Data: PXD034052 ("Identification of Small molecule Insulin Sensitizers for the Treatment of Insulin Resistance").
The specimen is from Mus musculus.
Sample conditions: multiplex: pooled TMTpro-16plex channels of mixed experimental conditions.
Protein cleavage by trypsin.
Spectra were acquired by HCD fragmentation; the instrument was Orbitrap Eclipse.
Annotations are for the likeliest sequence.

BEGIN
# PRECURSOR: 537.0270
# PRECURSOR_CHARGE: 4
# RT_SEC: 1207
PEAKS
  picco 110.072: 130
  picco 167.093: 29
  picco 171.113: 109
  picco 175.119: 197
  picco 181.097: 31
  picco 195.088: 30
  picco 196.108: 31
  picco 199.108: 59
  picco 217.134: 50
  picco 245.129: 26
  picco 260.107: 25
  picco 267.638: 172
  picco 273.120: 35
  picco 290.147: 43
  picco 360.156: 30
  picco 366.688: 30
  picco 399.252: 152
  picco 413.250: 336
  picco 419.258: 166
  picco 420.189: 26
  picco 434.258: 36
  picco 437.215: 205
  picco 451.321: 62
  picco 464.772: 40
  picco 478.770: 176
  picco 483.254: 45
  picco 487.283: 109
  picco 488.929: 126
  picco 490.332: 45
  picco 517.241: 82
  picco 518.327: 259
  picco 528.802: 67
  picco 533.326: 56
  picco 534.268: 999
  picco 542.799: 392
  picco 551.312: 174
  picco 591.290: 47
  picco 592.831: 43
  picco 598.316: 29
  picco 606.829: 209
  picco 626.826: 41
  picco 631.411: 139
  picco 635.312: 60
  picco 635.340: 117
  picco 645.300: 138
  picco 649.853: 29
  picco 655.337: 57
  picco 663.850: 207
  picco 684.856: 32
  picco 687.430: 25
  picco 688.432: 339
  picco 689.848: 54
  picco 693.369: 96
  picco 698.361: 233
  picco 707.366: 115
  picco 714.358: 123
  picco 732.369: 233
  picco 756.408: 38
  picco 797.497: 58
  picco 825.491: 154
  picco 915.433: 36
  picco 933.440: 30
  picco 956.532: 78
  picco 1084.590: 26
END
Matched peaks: y1 +R at 175.119 | y2 +D at 290.147 | y3 +F at 437.215 | y4 +P at 534.268 | y4^2 at 267.638 | y5 +T at 635.312 | y6 +P at 732.369 | y6^2 at 366.688 | y9 +GGS at 933.440 | b1 +[TMTpro]-N at 419.258 | b2 +V at 518.327 | b3 +L at 631.411 | b4 +G at 688.432 | b5 +H at 825.491 | b5^2 at 413.250 | b6 +M at 956.532 | b6^2 at 478.770 | b7 +Q at 1084.590 | b7^2 at 542.799 | b8^2 +Q at 606.829 | b9^2 +G at 635.340 | b10^2 +G at 663.850 | b11^2 +S at 707.366 | y2-NH3 at 273.120 | y3-NH3 at 420.189 | y4-NH3 at 517.241 | y6-H2O at 714.358 | y9-H2O at 915.433 | b8-NH3^2 at 598.316 | b9-NH3^2 at 626.826 | b10-NH3^2 at 655.337 | b11-H2O^2 at 698.361 | a2 at 490.332 | a5 at 797.497 | internal-GH-CO at 167.093 | internal-LG at 171.113 | internal-PT-H2O at 181.097 | internal-GH at 195.088 | internal-PT at 199.108 | internal-PF-CO at 217.134 | internal-PF at 245.129 | internal-MQ at 260.107 | internal-PFD at 360.156 | H immonium at 110.072
Peptide candidates:
1) [TMTpro]-NVLGHMQQGGSPTPFDR [very high]
Modified residues: a TMTpro tag on the N-terminus
Intensity explained: 81%
Backbone bonds with an ion: 16 of 16
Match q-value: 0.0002
Protein's organism: Mus musculus
Precursor neutral mass: 2144.079 Da
Order not fixed by the main ion series: none